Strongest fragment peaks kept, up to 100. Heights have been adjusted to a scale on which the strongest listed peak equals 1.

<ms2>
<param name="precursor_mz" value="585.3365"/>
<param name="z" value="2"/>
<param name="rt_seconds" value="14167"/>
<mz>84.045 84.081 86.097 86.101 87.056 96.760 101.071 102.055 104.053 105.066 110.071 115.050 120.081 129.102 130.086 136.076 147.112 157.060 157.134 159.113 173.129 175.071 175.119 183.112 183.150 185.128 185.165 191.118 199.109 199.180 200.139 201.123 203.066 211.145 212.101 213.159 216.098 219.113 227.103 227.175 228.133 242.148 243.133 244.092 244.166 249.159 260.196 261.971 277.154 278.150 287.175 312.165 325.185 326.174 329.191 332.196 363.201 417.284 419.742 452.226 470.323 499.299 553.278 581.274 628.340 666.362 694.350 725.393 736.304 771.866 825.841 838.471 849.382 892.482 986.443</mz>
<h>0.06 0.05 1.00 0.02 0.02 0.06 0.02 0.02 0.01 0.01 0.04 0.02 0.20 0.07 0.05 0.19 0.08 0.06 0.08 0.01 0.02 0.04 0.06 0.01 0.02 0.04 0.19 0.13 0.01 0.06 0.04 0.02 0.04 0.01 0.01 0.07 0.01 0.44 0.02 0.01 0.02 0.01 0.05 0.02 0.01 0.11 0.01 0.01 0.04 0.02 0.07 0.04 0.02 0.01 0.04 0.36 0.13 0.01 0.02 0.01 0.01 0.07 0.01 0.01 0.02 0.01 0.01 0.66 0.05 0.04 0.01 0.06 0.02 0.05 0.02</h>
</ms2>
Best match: AFIIPEGLPGR
Probability: 0.99
Share of listed intensity explained: 64%; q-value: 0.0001; Source protein: glutamate carboxypeptidase II (TRIADDRAFT_32203, B3SAH3); Residues: 592-602
Peak labels: {"imm(E-H2O)": 84.045, "imm(L/I)": 86.097, "imm(E)": 102.055, "imm(F)": 120.081, "y1": 175.119, "int IP-CO": 183.150, "a2": 191.118, "int PE-CO": 199.109, "int II-CO": 199.180, "int IP": 211.145, "b2": 219.113, "int PE": 227.103, "int II": 227.175, "y3-NH3": 312.165, "int GLPG": 325.185, "y3": 329.191, "b3": 332.196, "y7++": 363.201, "y8++": 419.742, "y5": 499.299, "y6": 628.340, "y7": 725.393, "y8": 838.471}

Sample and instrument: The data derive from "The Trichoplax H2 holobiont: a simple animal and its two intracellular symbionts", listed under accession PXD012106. Organism(s): Trichoplax sp. H2. Experimental condition: material: whole animals. The proteins were cleaved with trypsin. Instrument: Q Exactive; fragmentation: HCD.